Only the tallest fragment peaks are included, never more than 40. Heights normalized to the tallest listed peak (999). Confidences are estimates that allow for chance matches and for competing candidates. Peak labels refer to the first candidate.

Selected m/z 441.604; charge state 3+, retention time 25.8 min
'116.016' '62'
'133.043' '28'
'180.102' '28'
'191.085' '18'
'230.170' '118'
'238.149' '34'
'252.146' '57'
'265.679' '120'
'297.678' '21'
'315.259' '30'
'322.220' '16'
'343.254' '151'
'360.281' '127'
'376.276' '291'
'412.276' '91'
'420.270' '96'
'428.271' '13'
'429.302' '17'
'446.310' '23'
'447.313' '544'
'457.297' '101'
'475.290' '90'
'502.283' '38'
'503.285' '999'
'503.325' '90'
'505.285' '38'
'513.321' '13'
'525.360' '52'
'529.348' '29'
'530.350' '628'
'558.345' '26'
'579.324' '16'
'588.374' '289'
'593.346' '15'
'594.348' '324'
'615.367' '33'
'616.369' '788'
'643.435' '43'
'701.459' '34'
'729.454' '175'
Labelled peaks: 503.285 b2+, 616.369 b3+, 530.350 y3-CH4SO+, 447.313 y2+, 594.348 y3+, 376.276 y1+, 588.374 a3+, 729.454 b4+, 343.254 b1+, 265.679 y3-CH4SO++, 230.170 intact tag, 420.270 parent-CH4SO+++, 475.290 a2+, 643.435 y4-CH4SO+, 701.459 a4+, 315.259 a1+, 133.043 immonium C(cam), 297.678 y3++, 429.302 y2-H2O+
Hits:
1. [TMT6plex]-LC[Carbamidomethyl]LIM[Oxidation]AK[TMT6plex] [almost certain]
PTMs: a TMT 6/10/11-plex tag on the N-terminus, carbamidomethylation on C2, oxidation on M5 and a TMT 6/10/11-plex tag on K7
Formula: C53[13C]8H109N11[15N]2O14S2
Share of listed intensity explained: 84%
Backbone bonds with an ion: 6 of 6
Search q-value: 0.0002
Protein match: A-kinase anchor protein 4 (AKAP4, Q5JQC9)
Position in protein: 707-713

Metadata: The specimen is from Homo sapiens. Protein cleavage by trypsin. These are HCD spectra acquired on Orbitrap Fusion.